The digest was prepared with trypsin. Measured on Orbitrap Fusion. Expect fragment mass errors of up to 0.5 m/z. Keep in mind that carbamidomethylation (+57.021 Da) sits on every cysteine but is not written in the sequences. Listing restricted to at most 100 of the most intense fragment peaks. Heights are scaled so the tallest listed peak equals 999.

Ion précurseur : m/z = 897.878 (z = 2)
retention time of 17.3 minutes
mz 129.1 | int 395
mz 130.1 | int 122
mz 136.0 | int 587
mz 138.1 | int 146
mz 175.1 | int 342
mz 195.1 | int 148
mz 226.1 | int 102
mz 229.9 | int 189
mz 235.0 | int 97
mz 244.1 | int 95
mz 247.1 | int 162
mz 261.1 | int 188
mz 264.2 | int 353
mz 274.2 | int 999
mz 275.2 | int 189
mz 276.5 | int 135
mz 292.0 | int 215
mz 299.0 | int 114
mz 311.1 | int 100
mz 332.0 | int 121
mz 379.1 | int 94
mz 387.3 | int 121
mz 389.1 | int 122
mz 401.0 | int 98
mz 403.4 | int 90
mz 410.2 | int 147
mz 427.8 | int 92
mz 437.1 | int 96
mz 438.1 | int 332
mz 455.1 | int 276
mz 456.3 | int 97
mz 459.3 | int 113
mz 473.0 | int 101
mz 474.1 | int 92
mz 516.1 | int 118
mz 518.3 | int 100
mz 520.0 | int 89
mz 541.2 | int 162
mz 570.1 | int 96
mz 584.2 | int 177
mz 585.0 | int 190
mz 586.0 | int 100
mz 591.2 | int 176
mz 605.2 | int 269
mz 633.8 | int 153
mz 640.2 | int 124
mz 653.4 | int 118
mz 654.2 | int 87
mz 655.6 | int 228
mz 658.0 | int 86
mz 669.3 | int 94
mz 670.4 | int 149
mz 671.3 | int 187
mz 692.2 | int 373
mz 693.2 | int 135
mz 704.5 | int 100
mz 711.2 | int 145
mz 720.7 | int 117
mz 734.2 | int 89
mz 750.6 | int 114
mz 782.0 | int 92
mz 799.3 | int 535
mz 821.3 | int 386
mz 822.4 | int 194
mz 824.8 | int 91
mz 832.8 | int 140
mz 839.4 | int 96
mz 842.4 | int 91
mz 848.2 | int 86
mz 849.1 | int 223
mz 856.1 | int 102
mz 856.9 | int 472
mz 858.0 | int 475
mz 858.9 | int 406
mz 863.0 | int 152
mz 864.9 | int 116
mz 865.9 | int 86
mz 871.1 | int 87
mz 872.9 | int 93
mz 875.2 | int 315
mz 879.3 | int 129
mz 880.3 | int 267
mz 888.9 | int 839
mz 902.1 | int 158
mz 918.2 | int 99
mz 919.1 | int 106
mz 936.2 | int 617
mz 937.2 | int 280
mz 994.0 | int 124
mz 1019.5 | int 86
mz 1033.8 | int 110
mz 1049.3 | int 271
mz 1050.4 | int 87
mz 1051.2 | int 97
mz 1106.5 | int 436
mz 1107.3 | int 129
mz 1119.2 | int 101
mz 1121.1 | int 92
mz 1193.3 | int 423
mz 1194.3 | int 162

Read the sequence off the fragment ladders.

Precursor: m/z 897.878; charge: 2+; neutral mass: 1793.741 Da.

y series, reading in from the C-terminus, initial value water plus a proton (19.018):
y1 175.1: +156.1 = R
y2 274.2: +99.1 = V
y3 389.1: +114.9 = D
y5 605.2: +216.1 = a gap consistent with D + T, or E + S
y6 692.2: +87.0 = S
y7 821.3: +129.1 = E
y8 936.2: +114.9 = D
y9 1049.3: +113.1 = L/I
y10 1106.5: +57.2 = G
y11 1193.3: +86.8 = S
End of the y ladder to MH+: 601.4 = an unread stretch

b series, N-terminal residue first, counted from a proton (1.007):
b2 292.0: +291.0 = a gap consistent with C(+57.02) + M, or K/Q + Y
b3 455.1: +163.1 = Y

Given the precursor mass, the b ion at 455.1 and the y ion at 1193.3 break bonds that are 147.4 apart: possibly F, or M(+15.99)

Sequence with mass gaps: [291.0]Y[147.4]SGLDES[216.1]DVR. L stands for leucine or isoleucine, which have the same mass.

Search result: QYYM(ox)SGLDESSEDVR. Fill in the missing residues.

291.0: QY, 291.122 by calculation
147.4: M(ox), 147.035 by calculation
216.1: SE, 216.075 by calculation
The peptide's calculated mass is 1793.741 Da.

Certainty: 0.99
Peaks accounted for: 274.2 = y2+ | 888.9 = precursor-H2O++ | 936.2 = y8+ | 136.0 = Y immonium | 1106.5 = y10+ | 1193.3 = y11+ | 821.3 = y7+ | 692.2 = y6+ | 264.2 = a2+ | 175.1 = y1+ | 438.1 = b3-NH3+ | 937.2 = y8+ iso1 | 455.1 = b3+ | 1049.3 = y9+ | 605.2 = y5+ | 292.0 = b2+ | 822.4 = y7+ iso1 | 585.0 = b4-NH3+ | 584.2 = b4-H2O+ | 1194.3 = y11+ iso1 | 693.2 = y6+ iso1 | 1107.3 = y10+ iso1 | 389.1 = y3+ | 456.3 = b3+ iso1 | 437.1 = b3-H2O+ | 1050.4 = y9+ iso1